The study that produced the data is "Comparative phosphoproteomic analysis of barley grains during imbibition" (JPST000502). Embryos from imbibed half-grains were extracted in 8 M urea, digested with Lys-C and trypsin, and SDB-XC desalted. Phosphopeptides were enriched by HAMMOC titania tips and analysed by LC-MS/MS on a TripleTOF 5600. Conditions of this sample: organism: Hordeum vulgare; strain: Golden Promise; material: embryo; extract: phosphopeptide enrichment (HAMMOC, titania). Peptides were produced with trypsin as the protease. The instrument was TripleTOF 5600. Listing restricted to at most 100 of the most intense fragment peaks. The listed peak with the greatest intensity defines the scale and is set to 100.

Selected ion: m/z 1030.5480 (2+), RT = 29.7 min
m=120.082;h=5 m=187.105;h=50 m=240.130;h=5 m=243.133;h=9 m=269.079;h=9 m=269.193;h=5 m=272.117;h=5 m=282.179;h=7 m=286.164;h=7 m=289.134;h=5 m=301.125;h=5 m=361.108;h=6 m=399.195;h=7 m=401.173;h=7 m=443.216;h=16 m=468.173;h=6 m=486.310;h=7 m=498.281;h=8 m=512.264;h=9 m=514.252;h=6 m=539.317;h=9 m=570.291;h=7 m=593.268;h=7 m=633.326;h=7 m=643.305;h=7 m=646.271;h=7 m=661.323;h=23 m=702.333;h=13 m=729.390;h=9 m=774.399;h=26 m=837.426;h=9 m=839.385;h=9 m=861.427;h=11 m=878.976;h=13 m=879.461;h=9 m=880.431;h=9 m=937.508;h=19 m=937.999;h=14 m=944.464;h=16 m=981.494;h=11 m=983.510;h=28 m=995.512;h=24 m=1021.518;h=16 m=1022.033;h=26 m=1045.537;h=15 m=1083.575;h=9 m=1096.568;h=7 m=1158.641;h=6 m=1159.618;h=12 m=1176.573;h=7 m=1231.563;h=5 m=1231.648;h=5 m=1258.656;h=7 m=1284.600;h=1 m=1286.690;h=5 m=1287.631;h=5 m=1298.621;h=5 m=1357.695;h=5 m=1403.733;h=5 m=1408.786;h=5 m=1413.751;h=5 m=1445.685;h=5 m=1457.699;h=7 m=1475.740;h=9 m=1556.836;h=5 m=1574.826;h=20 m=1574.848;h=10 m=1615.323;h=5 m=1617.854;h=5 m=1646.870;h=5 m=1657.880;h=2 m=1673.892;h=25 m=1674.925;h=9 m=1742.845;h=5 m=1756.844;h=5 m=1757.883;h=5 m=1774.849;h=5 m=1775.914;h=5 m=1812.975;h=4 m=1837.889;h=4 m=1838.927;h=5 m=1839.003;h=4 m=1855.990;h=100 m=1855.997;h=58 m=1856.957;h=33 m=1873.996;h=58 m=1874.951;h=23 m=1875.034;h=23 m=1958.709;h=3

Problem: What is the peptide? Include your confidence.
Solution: EIAEAFLSTTINNAVVTVPA, 99%

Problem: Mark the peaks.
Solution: {"120.082": "immonium F", "187.105": "y2", "243.133": "b2", "443.216": "b4", "514.252": "b5", "633.326": "a6", "643.305": "b6-H2O", "661.323": "b6", "774.399": "b7", "861.427": "b8", "944.464": "b9-H2O", "1022.033": "p-NH3²⁺", "1045.537": "b10-H2O", "1286.690": "y13", "1457.699": "b14-H2O", "1475.740": "b14", "1574.826": "b15", "1617.854": "y16", "1673.892": "b16", "1757.883": "b17-NH3", "1855.990": "b18-H2O", "1856.957": "b18-NH3", "1873.996": "b18"}

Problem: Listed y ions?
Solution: y2, y13 and y16.